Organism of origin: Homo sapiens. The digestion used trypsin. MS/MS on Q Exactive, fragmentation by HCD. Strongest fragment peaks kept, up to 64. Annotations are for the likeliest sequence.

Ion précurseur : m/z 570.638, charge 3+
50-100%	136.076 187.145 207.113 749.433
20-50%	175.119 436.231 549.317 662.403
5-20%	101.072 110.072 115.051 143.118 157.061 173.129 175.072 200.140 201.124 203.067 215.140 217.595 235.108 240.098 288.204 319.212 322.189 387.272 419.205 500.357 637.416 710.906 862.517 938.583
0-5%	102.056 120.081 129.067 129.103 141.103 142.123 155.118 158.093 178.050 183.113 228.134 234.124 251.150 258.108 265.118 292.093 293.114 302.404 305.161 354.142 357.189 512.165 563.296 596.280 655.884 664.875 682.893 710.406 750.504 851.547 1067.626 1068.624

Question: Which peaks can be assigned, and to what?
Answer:
175.119  y1
322.189  y2
436.231  y3
549.317  y4
662.403  y5
749.433  y6
862.517  y7
235.108  b2
158.093  y1-NH3
305.161  y2-NH3
419.205  y3-NH3
664.875  y10-H2O 2+
207.113  a2
173.129  int. LS-CO
183.113  int. LS-H2O
200.140  int. IN-CO
201.124  int. LS
228.134  int. IN
240.098  int. EQ-H2O
258.108  int. EQ
265.118  int. YE-CO
293.114  int. YE
357.189  int. NK[GG]
101.072  Q immonium
102.056  E immonium
120.081  F immonium
136.076  Y immonium

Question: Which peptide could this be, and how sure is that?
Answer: AYEQNK[GG]LSLINFR
Conf.: confident, 99%

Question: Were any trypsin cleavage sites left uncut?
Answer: No missed sites.

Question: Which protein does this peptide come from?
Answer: Nucleolar pre-ribosomal-associated protein 1 (URB1, O60287), residues 1550 to 1562.

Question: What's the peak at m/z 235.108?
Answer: Ion b2 is the peak at m/z 235.108: the first 2 residues (AY), charge 1+.

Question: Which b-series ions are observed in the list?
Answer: b2.